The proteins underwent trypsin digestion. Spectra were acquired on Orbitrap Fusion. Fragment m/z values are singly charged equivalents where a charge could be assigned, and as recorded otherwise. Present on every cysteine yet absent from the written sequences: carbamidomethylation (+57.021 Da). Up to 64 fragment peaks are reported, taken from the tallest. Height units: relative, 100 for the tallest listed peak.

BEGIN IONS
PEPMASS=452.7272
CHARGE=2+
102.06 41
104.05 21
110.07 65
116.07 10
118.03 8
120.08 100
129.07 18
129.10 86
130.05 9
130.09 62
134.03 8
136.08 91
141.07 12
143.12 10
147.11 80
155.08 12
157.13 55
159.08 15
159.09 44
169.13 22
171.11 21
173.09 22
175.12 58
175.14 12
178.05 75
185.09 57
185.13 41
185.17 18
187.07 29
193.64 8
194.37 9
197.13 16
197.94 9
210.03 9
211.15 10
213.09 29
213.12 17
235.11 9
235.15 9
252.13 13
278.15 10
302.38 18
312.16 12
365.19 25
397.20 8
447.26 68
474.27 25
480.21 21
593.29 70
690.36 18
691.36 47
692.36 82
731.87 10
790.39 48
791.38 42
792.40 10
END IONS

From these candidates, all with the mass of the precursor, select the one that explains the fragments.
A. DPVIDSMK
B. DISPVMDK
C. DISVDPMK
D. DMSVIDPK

DPVIDSMK (A).

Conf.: 99%
What each peak is: 129.10 [y1-H2O], 692.36 [y6], 147.11 [y1], 593.29 [y5], 130.09 [y1-NH3], 185.09 [a2], 213.09 [b2], 365.19 [y3], 104.05 [imm M], 480.21 [y4], 312.16 [b3], 278.15 [y2]